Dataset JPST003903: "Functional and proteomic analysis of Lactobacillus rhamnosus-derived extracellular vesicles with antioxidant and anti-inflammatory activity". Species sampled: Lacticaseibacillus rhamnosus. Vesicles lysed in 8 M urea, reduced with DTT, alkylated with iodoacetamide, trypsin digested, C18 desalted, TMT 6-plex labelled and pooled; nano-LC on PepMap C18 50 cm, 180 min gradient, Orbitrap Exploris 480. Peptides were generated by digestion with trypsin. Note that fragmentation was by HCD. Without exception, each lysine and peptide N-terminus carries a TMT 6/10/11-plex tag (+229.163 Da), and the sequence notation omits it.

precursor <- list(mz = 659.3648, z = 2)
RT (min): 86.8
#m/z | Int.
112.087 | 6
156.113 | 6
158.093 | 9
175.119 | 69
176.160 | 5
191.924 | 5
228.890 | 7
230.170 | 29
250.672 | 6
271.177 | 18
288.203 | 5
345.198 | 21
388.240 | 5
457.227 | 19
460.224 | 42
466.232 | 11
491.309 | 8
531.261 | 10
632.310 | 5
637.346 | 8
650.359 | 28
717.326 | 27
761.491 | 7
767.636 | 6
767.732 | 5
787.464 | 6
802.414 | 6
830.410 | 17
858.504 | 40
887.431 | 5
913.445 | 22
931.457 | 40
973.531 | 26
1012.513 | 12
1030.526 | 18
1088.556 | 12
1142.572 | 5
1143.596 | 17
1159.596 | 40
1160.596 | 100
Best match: DDAEGLTVLR
Confidence: almost certain
Modifications: only the fixed ones
Molecular formula: C53[13C]4H97N14[15N]O20
Calculated mass: 1316.7139 Da
Precursor error: +0.9 ppm
Intensity explained: 61%
Bonds covered: 8 of 9
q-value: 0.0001
From protein: Threonine--tRNA ligase (thrS, A0AAP8J2L2)
Residues: 64-73
Organism: Lacticaseibacillus rhamnosus
Observed mass: 1316.715 Da
Labelled peaks:
y1: 175.119
b2: 460.224
y8: 858.504
b7: 931.457
tag ion: 230.170
prec-H2O++: 650.359
b5: 717.326
y9: 973.531
b7-H2O: 913.445
b1: 345.198
y2-NH3: 271.177
b8: 1030.526
b6: 830.410
b8-H2O: 1012.513
b3: 531.261
y1-NH3: 158.093
a6: 802.414
y7: 787.464
imm. R-NH3: 112.087
y2: 288.203